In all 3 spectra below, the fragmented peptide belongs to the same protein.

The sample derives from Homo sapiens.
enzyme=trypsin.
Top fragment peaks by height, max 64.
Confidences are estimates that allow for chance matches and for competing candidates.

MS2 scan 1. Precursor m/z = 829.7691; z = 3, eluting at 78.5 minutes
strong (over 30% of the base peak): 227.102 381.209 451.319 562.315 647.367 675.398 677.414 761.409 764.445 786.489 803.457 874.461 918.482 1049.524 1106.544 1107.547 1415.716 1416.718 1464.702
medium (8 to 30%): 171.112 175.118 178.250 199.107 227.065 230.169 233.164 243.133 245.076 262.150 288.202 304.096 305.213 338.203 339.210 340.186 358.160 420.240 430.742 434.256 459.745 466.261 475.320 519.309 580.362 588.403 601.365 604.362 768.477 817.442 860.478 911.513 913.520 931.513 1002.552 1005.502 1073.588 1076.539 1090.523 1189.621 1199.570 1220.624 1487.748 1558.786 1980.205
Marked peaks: y1 +K(+304.21) at 451.319, y2 +E at 580.362, y3 +P at 677.414, y3^2 at 339.210, y4 +S at 764.445, y5 +F at 911.513, b1 +(+304.21)-E at 434.256, b2 +Q at 562.315, b3 +L at 675.398, b4 +Q at 803.457, b5 +D at 918.482, b6 +M at 1049.524, b7 +G at 1106.544, DMG internal at 304.096, LED internal at 358.160, tag ion at 305.213, b7 isotope at 1107.547
Best match: (+304.21)-EQLQDMGLEDLFSPEK(+304.21), 0.99
Probably co-isolated: (+304.21)-DVQNVAAAPELAMGALELESR, 3+, precursor 830.11. Ions: y1 at 175.118, y2 at 262.150, b2 at 519.309, b3 at 647.367, b4 at 761.409, y7 at 817.442, b5 at 860.478, y8 at 874.461, b6 at 931.513, b7 at 1002.552, y9 at 1005.502, b8 at 1073.588, y10 at 1076.539, y11 at 1189.621, y13 at 1415.716

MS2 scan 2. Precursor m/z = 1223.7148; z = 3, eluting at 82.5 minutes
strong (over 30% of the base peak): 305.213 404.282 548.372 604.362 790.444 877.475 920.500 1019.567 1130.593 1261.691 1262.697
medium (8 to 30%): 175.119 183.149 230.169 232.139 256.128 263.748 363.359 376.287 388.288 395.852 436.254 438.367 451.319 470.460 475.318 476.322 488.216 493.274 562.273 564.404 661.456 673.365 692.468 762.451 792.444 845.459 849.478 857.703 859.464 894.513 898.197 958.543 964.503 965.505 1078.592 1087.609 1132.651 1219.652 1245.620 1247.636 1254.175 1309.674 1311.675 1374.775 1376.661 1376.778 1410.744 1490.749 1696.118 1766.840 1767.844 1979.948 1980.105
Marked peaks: y1 +K(+304.21) at 451.319, y2 +P at 548.372, y3 +L at 661.456, b1 +(+304.21)-V at 404.282, b2 +A at 475.318, b3 +E at 604.362, b5 +ST at 792.444, b6 +Q at 920.500, b7 +V at 1019.567, b8 +L at 1132.651, b9 +E at 1261.691, b10 +L at 1374.775, a1 at 376.287, PFK(+304.21)GD internal at 849.478, PFK(+304.21)GDD internal at 964.503, tag ion at 305.213, PFK(+304.21)GDD internal isotope at 965.505, b9 isotope at 1262.697
Best match: (+304.21)-VAESTQVLELPFK(+304.21)GDDITMVLILPK(+304.21), 0.99
Probably co-isolated: (+304.21)-MGPTVSPIC(+57.02)LPGTSSDYNLMDGDLGLISGWGR, 3+, precursor 1224.26. Ions: y1 at 175.119, y2 at 232.139, b2 at 493.274, y5 at 562.273, b5 at 790.444, y8 at 845.459, b6 at 877.475, y9 at 958.543, b8 at 1087.609, y11 at 1130.593, y12 at 1245.620, b9 at 1247.636, y13 at 1376.661, y16 at 1766.840

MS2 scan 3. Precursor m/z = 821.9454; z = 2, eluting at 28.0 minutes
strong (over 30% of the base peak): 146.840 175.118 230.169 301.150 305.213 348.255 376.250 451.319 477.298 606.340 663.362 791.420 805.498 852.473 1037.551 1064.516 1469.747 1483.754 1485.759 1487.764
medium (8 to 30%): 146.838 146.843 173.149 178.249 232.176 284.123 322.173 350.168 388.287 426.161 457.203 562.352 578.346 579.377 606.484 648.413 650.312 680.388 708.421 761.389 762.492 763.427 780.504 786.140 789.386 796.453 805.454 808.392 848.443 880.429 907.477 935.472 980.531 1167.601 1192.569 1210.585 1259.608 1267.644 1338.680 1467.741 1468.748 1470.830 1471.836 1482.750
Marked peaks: y1 +K(+304.21) at 451.319, y2 +Q at 579.377, y3 +E at 708.421, y5 +GS at 852.473, y6 +Q at 980.531, y7 +G at 1037.551, y9 +TE at 1267.644, b1 +(+304.21)-A at 376.250, b2 +T at 477.298, b3 +E at 606.340, b4 +G at 663.362, b5 +Q at 791.420, b6 +G at 848.443, b7 +S at 935.472, b8 +E at 1064.516, b9 +Q at 1192.569, y2-NH3 at 562.352, a1 at 348.255, a3 at 578.346, a5 at 763.427, a7 at 907.477, tag ion at 305.213
Best match: (+304.21)-ATEGQGSEQK(+304.21), 0.99

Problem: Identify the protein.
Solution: Antithrombin-III (SERPINC1, P41361, Bos taurus).

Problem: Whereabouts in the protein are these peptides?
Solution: ATEGQGSEQK (63-72), VAESTQVLELPFKGDDITMVLILPK (296-320), EQLQDMGLEDLFSPEK (366-381).

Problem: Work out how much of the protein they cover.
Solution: 11% (51 of 465 residues).